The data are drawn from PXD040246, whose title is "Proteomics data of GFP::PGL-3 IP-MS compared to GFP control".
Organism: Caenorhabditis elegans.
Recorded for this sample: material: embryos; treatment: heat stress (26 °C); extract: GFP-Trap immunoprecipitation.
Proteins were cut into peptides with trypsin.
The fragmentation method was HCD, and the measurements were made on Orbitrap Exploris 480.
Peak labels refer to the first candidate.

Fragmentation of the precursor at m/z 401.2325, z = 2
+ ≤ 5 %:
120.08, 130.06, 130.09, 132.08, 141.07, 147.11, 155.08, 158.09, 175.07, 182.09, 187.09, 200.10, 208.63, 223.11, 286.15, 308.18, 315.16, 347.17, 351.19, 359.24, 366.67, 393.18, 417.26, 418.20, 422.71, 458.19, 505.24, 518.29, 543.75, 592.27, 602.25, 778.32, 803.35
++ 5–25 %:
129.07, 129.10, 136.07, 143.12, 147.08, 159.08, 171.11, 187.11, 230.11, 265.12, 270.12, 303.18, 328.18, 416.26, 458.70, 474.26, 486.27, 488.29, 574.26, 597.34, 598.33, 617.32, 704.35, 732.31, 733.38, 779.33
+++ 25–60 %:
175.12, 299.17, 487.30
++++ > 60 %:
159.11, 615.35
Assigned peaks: 158.09 -> y1-NH3; 159.11 -> a2; 175.12 -> y1; 187.11 -> b2; 200.10 -> internal QA; 286.15 -> y2-NH3; 303.18 -> y2; 315.16 -> b3; 416.26 -> y3; 487.30 -> y4; 598.33 -> y5-NH3; 615.35 -> y5
Call: SVQALQR
Confidence in the match: 95%
Modified residues: none | Elemental formula: C33H60N12O11 | Mass error: -0.0 ppm | Explained intensity: 49% | Backbone bonds with an ion: 5 of 6 | Protein match: Spectrin alpha chain (spc-1, Q21408) | Location: 1231-1237 | Observed mass: 800.450 Da | Order not shown by the fragments: S1-V2